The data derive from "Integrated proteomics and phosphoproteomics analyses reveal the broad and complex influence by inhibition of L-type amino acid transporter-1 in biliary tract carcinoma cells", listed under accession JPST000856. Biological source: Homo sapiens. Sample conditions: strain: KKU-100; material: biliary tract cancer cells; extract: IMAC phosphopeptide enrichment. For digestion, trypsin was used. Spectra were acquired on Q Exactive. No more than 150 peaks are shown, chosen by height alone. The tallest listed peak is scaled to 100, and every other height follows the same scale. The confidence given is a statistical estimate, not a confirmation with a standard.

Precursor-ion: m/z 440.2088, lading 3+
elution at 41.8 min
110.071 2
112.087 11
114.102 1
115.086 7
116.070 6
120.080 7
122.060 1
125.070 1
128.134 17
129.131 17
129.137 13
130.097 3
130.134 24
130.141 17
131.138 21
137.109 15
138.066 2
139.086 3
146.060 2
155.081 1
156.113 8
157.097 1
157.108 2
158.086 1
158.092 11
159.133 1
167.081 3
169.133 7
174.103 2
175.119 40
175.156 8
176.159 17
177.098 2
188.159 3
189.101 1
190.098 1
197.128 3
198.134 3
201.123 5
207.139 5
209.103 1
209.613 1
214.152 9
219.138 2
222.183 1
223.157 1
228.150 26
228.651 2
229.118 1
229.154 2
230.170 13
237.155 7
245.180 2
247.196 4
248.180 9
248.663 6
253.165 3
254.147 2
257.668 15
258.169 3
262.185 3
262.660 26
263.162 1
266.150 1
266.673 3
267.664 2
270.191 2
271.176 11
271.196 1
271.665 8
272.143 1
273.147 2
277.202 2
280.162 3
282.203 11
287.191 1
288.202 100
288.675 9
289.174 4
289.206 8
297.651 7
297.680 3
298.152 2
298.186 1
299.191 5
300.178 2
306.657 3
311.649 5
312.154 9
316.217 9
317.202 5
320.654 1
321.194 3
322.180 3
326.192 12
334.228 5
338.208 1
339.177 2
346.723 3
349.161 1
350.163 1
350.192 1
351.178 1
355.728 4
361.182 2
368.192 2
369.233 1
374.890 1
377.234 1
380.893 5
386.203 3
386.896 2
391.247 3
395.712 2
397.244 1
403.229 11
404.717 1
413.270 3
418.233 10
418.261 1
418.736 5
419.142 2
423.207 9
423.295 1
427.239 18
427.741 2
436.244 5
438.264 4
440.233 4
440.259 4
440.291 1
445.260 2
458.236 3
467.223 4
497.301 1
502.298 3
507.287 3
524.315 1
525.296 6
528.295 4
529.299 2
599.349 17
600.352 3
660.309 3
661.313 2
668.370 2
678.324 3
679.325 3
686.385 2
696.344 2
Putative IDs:
1. [TMT6plex]-S[Phospho]RS[Phospho]PVDLR | confident, 99%
Formula: C46[13C]4H90N15[15N]O21P2; Monoisotopic mass: 1317.6046 Da; Share of listed intensity explained: 45%; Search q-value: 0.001; Source protein: Serine/threonine-protein kinase PRP4 homolog (PRP4K, Q13523); Precursor neutral mass: 1317.605 Da
Fragment matches: 112.09 = immonium R-NH3 | 128.13 = reporter ion | 129.13 = reporter ion | 129.14 = reporter ion | 130.13 = reporter ion | 130.14 = reporter ion | 131.14 = reporter ion | 157.11 = y1-H2O | 158.09 = y1-NH3 | 175.12 = y1 | 228.15 = b2-H3PO4²⁺ | 228.65 = b2-H3PO4²⁺ 13C | 230.17 = cleaved tag | 270.19 = y2-H2O | 271.18 = y2-NH3 | 288.20 = y2 | 289.21 = y2 13C | 300.18 = y5²⁺ | 311.65 = b3-H3PO4²⁺ | 312.15 = PVD internal | 386.20 = y3-NH3 | 403.23 = y3 | 467.22 = b6-H3PO4²⁺ | 502.30 = y4 | 599.35 = y5 | 600.35 = y5 13C | 668.37 = y6-H3PO4